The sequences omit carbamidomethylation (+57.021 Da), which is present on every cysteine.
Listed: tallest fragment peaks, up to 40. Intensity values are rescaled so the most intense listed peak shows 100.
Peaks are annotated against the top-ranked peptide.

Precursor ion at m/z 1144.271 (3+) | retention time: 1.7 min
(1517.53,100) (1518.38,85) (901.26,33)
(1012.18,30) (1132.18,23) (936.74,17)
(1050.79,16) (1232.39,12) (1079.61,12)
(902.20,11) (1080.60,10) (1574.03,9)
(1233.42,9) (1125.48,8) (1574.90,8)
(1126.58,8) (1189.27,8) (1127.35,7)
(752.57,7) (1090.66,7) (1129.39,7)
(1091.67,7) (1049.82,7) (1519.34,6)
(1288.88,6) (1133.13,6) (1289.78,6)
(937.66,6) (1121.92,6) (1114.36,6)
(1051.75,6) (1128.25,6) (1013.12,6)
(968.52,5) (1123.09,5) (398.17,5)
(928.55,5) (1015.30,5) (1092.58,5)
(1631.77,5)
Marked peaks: 752.57 -> y(15)²⁺, 901.26 -> y(18)²⁺ +PVT, 936.74 -> y(19)²⁺ +A, 1050.79 -> y(21)²⁺ +DI, 1132.18 -> y(22)²⁺ +Y, 1232.39 -> y(24)²⁺ +SL, 1288.88 -> y(25)²⁺ +L, 1517.53 -> y(30)²⁺, 1012.18 -> y(30)³⁺, 1574.03 -> y(31)²⁺ +L, 1049.82 -> y(31)³⁺, 398.17 -> b(3) +(+42.01)-NQL, 968.52 -> b(9)
Best hit: (+42.01)-NQLPSGSELSLYDIAPVTPGVAVDLSHIPTAVK (0.35)
Precursor neutral mass: 3429.791 Da

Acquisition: Digested with trypsin. Instrument = LTQ Orbitrap Velos. The fragment scans are low resolution (about ±0.5 m/z).